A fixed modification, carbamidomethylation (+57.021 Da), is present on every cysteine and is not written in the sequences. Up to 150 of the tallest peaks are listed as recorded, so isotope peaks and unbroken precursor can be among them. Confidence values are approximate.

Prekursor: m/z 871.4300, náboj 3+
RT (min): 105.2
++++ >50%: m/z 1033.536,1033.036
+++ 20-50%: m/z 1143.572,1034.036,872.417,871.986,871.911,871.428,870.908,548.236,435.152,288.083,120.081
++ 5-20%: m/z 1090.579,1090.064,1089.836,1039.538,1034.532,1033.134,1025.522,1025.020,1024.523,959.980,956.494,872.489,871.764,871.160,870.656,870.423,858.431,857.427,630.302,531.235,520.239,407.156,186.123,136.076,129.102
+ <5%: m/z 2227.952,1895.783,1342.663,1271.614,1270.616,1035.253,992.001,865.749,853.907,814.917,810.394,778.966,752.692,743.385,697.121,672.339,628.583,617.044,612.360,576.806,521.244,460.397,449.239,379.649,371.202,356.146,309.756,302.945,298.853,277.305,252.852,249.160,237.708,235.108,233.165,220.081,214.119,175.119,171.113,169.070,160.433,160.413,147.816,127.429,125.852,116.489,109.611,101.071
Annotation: [(1033.04, "y_18^2"), (1033.54, "y_18^2 13C"), (288.08, "b_3"), (871.43, "prec^3"), (1034.04, "y_18^2 13C2"), (435.15, "b_4"), (120.08, "F immonium"), (548.24, "b_5"), (1143.57, "b_10"), (1034.53, "y_18^2 13C3"), (531.24, "y_4"), (857.43, "y_7"), (407.16, "a_4"), (1024.52, "y_18-NH3^2"), (630.30, "y_5"), (129.10, "y_1-H2O"), (871.76, "prec^3 13C"), (186.12, "internal VN-CO"), (520.24, "a_5"), (1025.02, "y_18-NH3^2 13C"), (1025.52, "y_18-NH3^2 13C2"), (858.43, "y_7 13C"), (956.49, "y_8"), (992.00, "b_18^2"), (1270.62, "y_11"), (1271.61, "y_11 13C"), (101.07, "Q immonium"), (743.39, "y_6"), (865.75, "prec-NH3^3"), (1342.66, "b_12"), (214.12, "internal VN"), (371.20, "y_3"), (521.24, "a_5 13C"), (171.11, "internal AV")]
Peptide call: N[Deamidated]GDFLPTRLQAQQDAVNIVCHSK - 90%
Monoisotopic mass: 2611.2813 Da; Share of listed intensity explained: 66%; Backbone bonds with an ion: 11 of 22; From protein: 26S proteasome non-ATPase regulatory subunit 4 (PSMD4, P55036); Protein positions: 18-40; Observed mass: 2611.268 Da; Order taken from the database: N1-D3, P6-Q10, A11-Q12, Q13-A15, H21-K23

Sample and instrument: Sample origin: Homo sapiens. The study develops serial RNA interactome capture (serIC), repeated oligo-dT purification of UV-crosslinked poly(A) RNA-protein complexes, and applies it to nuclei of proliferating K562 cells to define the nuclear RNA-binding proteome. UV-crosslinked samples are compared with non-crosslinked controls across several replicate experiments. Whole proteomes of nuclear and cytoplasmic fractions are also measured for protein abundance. The sample: strain: K562; material: cytoplasmic fraction; extract: total protein; method: nanoLC-MS/MS Q Exactive Plus, data-dependent. Protein cleavage by trypsin. Peptides were fragmented with HCD.